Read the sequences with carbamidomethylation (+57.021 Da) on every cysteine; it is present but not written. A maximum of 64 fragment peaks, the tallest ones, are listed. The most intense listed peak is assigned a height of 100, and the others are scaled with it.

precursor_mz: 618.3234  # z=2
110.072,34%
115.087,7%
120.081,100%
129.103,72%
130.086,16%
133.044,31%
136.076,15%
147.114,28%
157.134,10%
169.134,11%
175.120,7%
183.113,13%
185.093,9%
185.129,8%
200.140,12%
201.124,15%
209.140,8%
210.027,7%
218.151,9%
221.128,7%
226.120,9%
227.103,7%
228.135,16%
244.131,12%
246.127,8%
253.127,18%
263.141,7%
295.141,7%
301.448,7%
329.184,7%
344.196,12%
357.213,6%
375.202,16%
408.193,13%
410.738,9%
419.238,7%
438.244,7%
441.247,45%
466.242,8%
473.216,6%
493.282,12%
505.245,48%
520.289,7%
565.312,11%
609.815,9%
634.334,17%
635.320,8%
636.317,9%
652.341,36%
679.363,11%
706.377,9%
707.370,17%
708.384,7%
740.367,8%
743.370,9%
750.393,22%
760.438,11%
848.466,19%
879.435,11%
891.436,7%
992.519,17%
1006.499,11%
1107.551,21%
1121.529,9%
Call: KDLEAWFQAK - 99%
Modified residues: none
Elemental formula: C58H86N14O16
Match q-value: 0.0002
Source protein: Keratin 92 (krt92, A0A8M1N5Q5)
Residues: 264-273
Observed mass: 1234.632 Da
Peak labels:
y(1): 147.114
y(2): 218.151
y(4): 493.282
y(5): 679.363
y(6): 750.393
y(7): 879.435
y(8): 992.519
y(9): 1107.551
b(2): 244.131
b(3): 357.213
b(6): 743.370
y(1)-H2O: 129.103
y(1)-NH3: 130.086
y(2)-H2O: 200.140
y(2)-NH3: 201.124
y(3)-NH3: 329.184
b(2)-H2O: 226.120
b(2)-NH3: 227.103
precursor-NH3^2: 609.815
immonium F: 120.081

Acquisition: Sample organism: Danio rerio. Sample details: material: gastrointestinal tract. Proteolytic enzyme: trypsin. Fragment spectra were generated by HCD and measured on Q Exactive HF.